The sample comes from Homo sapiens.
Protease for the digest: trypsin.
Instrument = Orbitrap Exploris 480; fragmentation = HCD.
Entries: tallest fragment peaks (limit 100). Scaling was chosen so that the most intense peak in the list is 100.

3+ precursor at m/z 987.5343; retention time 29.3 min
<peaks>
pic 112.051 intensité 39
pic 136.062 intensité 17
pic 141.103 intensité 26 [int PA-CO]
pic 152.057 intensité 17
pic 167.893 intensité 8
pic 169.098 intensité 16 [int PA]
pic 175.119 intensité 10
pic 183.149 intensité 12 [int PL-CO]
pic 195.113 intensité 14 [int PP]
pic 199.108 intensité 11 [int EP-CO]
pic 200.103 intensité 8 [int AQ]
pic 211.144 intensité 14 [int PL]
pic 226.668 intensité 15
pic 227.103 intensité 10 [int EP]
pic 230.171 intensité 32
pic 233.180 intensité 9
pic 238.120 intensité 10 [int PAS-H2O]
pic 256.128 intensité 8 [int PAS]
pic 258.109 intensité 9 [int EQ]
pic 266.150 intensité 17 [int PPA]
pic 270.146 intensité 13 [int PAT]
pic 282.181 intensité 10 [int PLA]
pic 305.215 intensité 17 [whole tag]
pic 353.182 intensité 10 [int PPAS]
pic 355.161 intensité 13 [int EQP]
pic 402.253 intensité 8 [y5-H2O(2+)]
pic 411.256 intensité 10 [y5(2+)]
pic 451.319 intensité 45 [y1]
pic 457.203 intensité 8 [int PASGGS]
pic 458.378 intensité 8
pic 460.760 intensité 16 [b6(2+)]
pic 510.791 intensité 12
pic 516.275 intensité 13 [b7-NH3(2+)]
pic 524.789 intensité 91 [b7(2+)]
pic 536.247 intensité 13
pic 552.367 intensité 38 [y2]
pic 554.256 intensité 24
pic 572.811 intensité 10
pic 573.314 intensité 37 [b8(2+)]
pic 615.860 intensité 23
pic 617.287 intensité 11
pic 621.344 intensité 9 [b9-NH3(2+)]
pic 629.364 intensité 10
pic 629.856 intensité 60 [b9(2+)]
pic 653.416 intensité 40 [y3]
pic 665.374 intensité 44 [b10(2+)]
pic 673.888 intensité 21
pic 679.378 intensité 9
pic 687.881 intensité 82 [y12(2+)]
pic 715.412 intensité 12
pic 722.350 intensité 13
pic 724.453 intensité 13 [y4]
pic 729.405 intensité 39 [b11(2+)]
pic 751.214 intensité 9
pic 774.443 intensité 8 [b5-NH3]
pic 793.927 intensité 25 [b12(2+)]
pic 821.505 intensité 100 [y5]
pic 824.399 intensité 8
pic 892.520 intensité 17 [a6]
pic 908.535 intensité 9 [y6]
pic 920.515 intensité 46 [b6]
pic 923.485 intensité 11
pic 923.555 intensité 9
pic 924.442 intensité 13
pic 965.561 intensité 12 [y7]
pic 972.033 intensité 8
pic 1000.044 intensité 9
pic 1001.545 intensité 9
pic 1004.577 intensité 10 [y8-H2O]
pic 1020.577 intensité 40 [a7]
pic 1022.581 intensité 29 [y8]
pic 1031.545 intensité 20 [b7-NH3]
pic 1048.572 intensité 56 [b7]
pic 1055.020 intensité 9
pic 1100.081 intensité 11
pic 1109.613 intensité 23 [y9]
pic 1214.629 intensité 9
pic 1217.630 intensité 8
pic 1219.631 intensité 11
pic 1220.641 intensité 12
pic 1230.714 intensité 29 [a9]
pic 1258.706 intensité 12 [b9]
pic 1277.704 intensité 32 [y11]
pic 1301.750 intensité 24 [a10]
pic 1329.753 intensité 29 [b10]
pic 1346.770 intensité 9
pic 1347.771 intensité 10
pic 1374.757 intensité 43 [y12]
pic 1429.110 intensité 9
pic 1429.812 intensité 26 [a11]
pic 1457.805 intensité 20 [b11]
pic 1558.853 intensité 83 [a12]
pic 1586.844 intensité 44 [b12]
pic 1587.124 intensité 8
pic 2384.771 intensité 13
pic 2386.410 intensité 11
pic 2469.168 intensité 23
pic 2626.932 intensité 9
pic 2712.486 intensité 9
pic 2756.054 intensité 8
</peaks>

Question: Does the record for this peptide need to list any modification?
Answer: Yes, the peptide carries a TMTpro tag on the N-terminus and a TMTpro tag on K24.

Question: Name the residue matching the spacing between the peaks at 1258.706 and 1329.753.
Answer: Measured gap 71.047 versus residue mass 71.037: a match to alanine (A).

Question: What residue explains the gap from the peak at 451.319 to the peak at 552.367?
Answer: Gap of 101.048 observed, consistent with residue mass 101.048 for threonine (T).

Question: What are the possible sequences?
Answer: (+304.21)-RATASEQPLAQEPPASGGSPATTK(+304.21) (prob. 99%)

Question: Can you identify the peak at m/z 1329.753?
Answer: Peak m/z 1329.753 -> b10: the first 10 residues (RATASEQPLA), charge 1+.

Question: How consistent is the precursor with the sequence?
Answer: Calculated m/z 987.5359 implies an error of -1.7 ppm.